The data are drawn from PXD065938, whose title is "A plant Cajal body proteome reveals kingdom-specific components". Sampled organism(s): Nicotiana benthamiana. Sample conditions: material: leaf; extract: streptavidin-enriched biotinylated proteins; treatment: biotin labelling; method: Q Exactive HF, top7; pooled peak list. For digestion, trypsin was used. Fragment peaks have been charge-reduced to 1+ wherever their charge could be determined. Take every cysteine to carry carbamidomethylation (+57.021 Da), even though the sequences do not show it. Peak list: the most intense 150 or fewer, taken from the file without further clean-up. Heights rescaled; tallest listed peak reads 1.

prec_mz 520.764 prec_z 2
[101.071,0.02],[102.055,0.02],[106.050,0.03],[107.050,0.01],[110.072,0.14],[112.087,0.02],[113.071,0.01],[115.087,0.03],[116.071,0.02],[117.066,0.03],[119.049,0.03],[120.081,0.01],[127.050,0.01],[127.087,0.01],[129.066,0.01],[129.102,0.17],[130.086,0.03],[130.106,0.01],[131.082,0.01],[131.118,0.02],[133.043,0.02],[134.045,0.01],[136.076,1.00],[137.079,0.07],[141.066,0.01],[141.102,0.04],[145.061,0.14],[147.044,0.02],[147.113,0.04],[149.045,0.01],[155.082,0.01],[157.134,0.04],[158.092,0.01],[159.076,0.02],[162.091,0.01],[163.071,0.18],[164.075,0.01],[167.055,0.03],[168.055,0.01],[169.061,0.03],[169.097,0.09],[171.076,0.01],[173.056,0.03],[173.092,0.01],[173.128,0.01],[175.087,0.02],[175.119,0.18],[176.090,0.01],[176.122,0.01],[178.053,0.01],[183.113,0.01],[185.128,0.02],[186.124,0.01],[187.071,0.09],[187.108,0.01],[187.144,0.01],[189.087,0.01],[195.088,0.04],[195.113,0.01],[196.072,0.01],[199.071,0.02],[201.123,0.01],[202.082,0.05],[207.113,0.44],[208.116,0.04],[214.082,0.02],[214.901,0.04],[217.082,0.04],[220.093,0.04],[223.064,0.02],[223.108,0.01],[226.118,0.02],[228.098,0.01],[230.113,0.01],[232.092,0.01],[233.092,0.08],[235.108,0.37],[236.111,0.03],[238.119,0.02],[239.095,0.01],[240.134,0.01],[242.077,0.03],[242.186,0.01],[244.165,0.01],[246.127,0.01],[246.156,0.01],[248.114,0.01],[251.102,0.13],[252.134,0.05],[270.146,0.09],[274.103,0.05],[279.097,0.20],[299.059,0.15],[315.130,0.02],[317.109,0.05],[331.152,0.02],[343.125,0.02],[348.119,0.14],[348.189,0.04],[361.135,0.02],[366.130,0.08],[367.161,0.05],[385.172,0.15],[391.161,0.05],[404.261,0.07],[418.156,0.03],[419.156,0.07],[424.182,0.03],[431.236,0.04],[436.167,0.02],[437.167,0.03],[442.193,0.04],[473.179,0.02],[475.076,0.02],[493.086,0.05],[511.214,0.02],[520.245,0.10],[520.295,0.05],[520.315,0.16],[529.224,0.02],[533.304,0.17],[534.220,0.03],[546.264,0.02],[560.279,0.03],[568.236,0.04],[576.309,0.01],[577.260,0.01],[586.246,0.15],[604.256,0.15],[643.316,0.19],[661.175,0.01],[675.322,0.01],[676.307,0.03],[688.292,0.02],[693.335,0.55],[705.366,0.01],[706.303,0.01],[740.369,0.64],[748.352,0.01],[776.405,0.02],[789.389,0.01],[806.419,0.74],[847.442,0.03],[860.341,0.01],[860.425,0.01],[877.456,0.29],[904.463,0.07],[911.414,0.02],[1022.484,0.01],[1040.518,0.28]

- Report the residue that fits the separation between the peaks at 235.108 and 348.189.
  Gap 113.081: leucine or isoleucine (L/I), residue mass 113.084.

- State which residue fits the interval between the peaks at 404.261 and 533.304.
  Gap of 129.043 observed, consistent with residue mass 129.043 for glutamine (Q) with deamidation.

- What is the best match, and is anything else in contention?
  YALCQ(+0.98)TKR (prob. 99%)

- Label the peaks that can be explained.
  112.087 is immonium R-NH3 | 133.043 is immonium C(cam) | 136.076 is immonium Y | 137.079 is immonium Y isotope | 157.134 is int(AL-CO) | 158.092 is y1-NH3 | 175.119 is y1 | 176.122 is y1 isotope | 185.128 is int(AL) | 207.113 is a2 | 208.116 is a2 isotope | 235.108 is b2 | 236.111 is b2 isotope | 348.189 is b3 | 404.261 is y3 | 533.304 is y4 | 675.322 is y5-H2O | 676.307 is y5-NH3 | 693.335 is y5 | 789.389 is y6-NH3 | 806.419 is y6 | 860.425 is y7-NH3 | 877.456 is y7 | 1040.518 is parent

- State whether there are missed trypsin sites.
  The enzyme failed to cut after K7, giving a count of 1.

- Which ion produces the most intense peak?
  m/z 136.076 corresponds to immonium Y, i.e. the immonium ion of tyrosine.

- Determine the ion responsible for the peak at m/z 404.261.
  m/z 404.261: y3, the last 3 residues (TKR), charge 1+.

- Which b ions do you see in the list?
  b2 and b3.